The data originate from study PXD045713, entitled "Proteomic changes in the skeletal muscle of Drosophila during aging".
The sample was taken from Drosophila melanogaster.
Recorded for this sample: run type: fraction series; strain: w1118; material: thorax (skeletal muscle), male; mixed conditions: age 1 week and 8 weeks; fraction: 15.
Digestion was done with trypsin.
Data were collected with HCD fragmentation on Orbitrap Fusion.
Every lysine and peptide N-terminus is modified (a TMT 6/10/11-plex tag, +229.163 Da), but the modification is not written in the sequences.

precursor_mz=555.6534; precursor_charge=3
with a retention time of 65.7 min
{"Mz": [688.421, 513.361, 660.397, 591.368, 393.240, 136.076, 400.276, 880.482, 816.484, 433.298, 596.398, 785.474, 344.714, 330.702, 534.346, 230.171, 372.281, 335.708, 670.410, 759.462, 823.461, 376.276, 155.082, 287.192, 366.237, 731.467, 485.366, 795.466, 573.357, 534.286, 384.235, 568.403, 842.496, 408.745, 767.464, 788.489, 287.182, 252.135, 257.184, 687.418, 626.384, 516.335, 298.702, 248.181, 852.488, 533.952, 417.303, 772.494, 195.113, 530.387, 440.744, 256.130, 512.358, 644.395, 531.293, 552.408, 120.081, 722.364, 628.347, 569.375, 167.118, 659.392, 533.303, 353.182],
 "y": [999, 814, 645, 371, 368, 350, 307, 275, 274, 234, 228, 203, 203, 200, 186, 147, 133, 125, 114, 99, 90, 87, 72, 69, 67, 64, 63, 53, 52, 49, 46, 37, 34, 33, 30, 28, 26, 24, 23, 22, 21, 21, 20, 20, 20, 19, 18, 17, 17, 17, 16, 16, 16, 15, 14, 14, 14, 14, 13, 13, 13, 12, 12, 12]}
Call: GILM[+15.9949]YGPPGTGK
Probability correct: 99%
Competing matches: none
PTMs: oxidation on M4; Formula: C70[13C]8H127N15[15N]2O20S; Calculated monoisotopic mass: 1663.9373 Da; Mass error: +0.6 ppm; Bonds covered: 11 of 11; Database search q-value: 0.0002; Measured neutral mass: 1663.938 Da; Order taken from the database: none
Fragment annotation:
| m/z | ion |
|---|---|
| 688.421 | y5 |
| 513.361 | b3 |
| 660.397 | b4 |
| 591.368 | y4 |
| 393.240 | y6²⁺ |
| 136.076 | imm(Y) |
| 400.276 | b2 |
| 880.482 | b6 |
| 816.484 | b6-CH4SO |
| 433.298 | y2 |
| 596.398 | b4-CH4SO |
| 785.474 | y6 |
| 344.714 | y5²⁺ |
| 534.346 | y3 |
| 230.171 | tag ion |
| 372.281 | a2 |
| 335.708 | y5-H2O²⁺ |
| 670.410 | y5-H2O |
| 759.462 | b5-CH4SO |
| 823.461 | b5 |
| 376.276 | y1 |
| 155.082 | int(GP) |
| 287.192 | b1 |
| 485.366 | a3 |
| 795.466 | a5 |
| 573.357 | y4-H2O |
| 384.235 | y6-H2O²⁺ |
| 842.496 | y7 |
| 767.464 | y6-H2O |
| 287.182 | y4-H2O²⁺ |
| 252.135 | int(GPP) |
| 516.335 | y3-H2O |
| 852.488 | a6 |
| 195.113 | int(PP) |
| 256.130 | int(PGT) |
| 167.118 | int(PP-CO) |
| 353.182 | int(PPGT) |